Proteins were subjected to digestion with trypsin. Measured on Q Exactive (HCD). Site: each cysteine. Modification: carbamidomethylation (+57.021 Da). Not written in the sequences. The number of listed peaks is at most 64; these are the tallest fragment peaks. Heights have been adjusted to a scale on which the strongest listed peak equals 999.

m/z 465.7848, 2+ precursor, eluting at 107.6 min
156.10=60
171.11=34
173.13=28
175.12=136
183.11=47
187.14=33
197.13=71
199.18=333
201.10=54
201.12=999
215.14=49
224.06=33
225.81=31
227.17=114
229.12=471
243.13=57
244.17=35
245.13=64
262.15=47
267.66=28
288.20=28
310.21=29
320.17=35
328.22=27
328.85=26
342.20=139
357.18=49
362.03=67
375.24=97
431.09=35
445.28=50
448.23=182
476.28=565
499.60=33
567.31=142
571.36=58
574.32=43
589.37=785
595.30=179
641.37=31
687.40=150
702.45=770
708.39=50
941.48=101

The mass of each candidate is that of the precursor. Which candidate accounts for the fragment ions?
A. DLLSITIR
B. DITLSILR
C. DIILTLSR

Option C.

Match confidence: high, 99%
Peak annotations: 175.12 y1, 262.15 y2, 375.24 y3, 476.28 y4, 589.37 y5, 702.45 y6, 229.12 b2, 342.20 b3, 245.13 y2-NH3, 571.36 y5-H2O, 201.12 a2, 187.14 internal-LT-CO, 197.13 internal-LT-H2O, 199.18 internal-II-CO, 215.14 internal-LT, 227.17 internal-II, 310.21 internal-ILT-H2O, 328.22 internal-ILT